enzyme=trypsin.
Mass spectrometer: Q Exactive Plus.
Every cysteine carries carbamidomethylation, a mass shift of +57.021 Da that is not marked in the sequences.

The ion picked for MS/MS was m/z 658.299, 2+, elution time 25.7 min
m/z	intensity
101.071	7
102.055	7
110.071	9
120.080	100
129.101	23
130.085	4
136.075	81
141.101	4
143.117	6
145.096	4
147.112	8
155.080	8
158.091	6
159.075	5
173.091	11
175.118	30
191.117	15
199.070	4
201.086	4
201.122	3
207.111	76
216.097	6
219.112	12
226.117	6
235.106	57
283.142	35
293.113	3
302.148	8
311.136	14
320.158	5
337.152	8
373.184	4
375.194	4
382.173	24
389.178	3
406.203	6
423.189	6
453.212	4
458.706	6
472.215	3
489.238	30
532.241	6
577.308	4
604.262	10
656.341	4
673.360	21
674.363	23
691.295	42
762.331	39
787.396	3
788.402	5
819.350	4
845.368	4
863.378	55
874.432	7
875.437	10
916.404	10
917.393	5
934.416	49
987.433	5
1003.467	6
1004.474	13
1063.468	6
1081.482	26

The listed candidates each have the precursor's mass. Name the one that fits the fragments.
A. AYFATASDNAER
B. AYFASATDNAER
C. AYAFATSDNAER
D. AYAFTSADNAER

Answer: A (AYFATASDNAER).

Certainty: secure, 99%
Peak identities: 120.080 (imm F), 136.075 (imm Y), 207.111 (a2), 235.106 (b2), 863.378 (y8), 934.416 (y9), 691.295 (y6), 762.331 (y7), 283.142 (internal-YF-CO), 489.238 (y4), 175.118 (y1), 1081.482 (y10), 382.173 (b3), 191.117 (internal-FA-CO), 311.136 (internal-YF), 219.112 (internal-FA), 173.091 (internal-AT), 916.404 (y9-H2O), 604.262 (y5), 302.148 (internal-FAT-H2O), 155.080 (internal-AT-H2O), 102.055 (imm E), 1063.468 (y10-H2O), 423.189 (y8-H2O^2), 158.091 (y1-NH3), 532.241 (y10-H2O^2), 458.706 (y9-H2O^2), 320.158 (internal-FAT), 917.393 (y9-NH3), 159.075 (internal-AS), 845.368 (y8-H2O), 145.096 (internal-AT-CO), 375.194 (y3), 453.212 (b4), 201.086 (internal-AE), 472.215 (y4-NH3)